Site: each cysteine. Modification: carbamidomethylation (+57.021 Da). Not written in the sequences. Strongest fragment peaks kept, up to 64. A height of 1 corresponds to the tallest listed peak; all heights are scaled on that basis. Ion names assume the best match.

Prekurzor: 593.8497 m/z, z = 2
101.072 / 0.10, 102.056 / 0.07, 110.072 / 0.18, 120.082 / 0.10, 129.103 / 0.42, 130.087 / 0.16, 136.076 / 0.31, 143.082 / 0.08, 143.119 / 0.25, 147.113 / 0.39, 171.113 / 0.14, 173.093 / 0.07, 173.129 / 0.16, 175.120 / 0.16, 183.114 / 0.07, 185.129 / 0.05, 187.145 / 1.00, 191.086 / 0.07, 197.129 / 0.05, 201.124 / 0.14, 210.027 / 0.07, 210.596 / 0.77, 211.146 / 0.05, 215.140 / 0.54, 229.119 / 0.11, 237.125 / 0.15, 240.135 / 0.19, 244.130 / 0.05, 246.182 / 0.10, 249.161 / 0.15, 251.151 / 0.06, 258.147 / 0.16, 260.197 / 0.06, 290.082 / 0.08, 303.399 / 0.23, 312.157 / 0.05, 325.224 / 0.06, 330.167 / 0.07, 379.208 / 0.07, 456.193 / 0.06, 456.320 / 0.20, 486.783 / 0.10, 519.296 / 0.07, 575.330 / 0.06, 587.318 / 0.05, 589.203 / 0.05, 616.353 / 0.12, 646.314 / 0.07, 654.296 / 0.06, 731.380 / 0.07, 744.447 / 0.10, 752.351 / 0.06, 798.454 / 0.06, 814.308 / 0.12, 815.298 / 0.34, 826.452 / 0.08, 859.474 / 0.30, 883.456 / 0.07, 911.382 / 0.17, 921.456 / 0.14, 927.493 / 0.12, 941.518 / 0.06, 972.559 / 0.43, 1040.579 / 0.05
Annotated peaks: 187.145: a2, 215.140: b2, 972.559: y8, 129.103: y1-H2O, 147.113: y1, 859.474: y7, 456.320: y4, 130.087: y1-NH3, 616.353: y5, 744.447: y6, 246.182: y2, 486.783: y8++, 731.380: b6, 941.518: b8, 1040.579: b9, 197.129: b2-H2O
Candidates, best first:
* TLLDKCPLVK - very high, 99%
Modified residues: only the fixed ones
Chemical formula: C53H95N13O15S
Monoisotopic mass: 1185.6791 Da
Precursor mass error: +4.8 ppm
Cleavages seen: 7 of 9

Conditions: organism=Drosophila melanogaster. Protease for the digest: trypsin. Fragmentation technique: HCD.